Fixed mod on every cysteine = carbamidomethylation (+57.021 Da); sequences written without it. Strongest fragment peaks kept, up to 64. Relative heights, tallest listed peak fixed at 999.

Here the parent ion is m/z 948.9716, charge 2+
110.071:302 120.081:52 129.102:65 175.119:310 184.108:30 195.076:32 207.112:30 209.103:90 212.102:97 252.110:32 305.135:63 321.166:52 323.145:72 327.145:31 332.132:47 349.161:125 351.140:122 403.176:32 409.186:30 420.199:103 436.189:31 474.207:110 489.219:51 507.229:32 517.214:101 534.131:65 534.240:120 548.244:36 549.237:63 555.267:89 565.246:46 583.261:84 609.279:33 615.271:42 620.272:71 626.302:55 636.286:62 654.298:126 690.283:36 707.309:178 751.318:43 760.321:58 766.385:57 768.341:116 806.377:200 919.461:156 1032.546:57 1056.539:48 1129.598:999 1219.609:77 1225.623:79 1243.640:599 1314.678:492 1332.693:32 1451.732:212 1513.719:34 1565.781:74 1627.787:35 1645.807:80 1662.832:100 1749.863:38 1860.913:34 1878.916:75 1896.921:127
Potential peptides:
  FSPNHANPIIVSAGW[+15.9949]DR - leaning, 70%
Precursor neutral mass: 1895.929 Da
Labelled peaks: 110.071 H immonium, 120.081 F immonium, 175.119 y1, 184.108 int. PN-CO, 207.112 a2, 209.103 int. HA, 212.102 int. PN, 252.110 int. NH, 323.145 int. NHA, 349.161 int. PNH, 420.199 int. PNHA, 436.189 int. SPNH, 474.207 y3-H2O, 534.240 int. PNHAN, 549.237 y4, 555.267 a5, 565.246 b5-H2O, 583.261 b5, 620.272 y5, 626.302 a6, 636.286 b6-H2O, 654.298 b6, 690.283 y6-NH3, 707.309 y6, 751.318 b7-NH3, 768.341 b7, 806.377 y7, 919.461 y8, 1032.546 y9, 1129.598 y10, 1225.623 y11-H2O, 1243.640 y11, 1314.678 y12, 1451.732 y13, 1565.781 y14, 1645.807 y15-NH3, 1662.832 y15, 1749.863 y16, 1896.921 precursor

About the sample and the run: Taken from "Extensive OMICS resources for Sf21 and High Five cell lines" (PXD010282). Organisms in this study: Spodoptera frugiperda and Trichoplusia ni. Experimental condition: strain: Sf21; material: cells; extract: tryptic peptides, high pH reversed-phase prefractionated; method: MaxQuant Andromeda peak list, HCD FTMS. The proteins had been digested by trypsin. Processing: isotope clusters collapsed and converted to charge 1; other peaks left as measured.